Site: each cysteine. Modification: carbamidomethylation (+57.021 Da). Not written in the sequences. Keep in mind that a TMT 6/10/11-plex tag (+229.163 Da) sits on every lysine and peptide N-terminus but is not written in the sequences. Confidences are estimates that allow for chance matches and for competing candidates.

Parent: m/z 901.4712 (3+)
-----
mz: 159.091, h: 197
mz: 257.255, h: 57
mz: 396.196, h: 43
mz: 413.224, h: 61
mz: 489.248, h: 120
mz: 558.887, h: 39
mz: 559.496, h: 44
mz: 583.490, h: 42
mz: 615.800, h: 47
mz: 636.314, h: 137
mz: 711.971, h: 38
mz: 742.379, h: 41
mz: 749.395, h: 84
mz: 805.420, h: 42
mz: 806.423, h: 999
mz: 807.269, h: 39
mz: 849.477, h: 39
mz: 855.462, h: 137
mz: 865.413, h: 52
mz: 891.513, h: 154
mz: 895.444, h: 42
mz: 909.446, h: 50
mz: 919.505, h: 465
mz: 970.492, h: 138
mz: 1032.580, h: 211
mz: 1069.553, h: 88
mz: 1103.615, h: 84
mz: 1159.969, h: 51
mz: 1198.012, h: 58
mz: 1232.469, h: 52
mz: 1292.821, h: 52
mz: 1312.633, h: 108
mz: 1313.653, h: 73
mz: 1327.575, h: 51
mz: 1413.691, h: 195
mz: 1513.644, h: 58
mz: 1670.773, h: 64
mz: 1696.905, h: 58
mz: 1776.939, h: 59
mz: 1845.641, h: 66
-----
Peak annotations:
- 806.423: b6
- 919.505: b7
- 1032.580: b8
- 159.091: imm W
- 1413.691: y12
- 891.513: a7
- 970.492: y8
- 855.462: y7
- 636.314: b4
- 489.248: b3
- 1312.633: y11
- 1069.553: y9
- 1103.615: b9
- 749.395: b5
- 1670.773: y14
- 413.224: y3
- 396.196: y3-NH3
- 895.444: prec-H2O^3
- 742.379: y6
Peptide: GSDFLGILAWTNEVDLETVHTR
How sure: 0.99
Could also be: none
Molecular formula: C118[13C]4H189N30[15N]O38 | Monoisotopic mass: 2701.3914 Da | Precursor error: +0.1 ppm | Backbone bonds with an ion: 14 of 21 | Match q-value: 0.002 | Observed mass: 2701.392 Da | Residues whose order the peaks leave open: G1-D3, N12-E13, E17-V19, H20-R22

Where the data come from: The sample was taken from Mytilus galloprovincialis. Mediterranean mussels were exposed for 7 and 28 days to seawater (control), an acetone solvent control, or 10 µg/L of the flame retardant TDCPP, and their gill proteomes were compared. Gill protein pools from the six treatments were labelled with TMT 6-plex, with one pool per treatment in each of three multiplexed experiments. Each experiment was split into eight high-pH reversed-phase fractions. Recorded for this sample: run type: fraction series; material: gills; mixed conditions: control, solvent control (acetone) and TDCPP 10 µg/L at 7 and 28 days; extract: high pH reversed-phase peptide fraction; fraction: fraction 5. Cleaved with trypsin. These spectra were measured on LTQ Orbitrap Elite.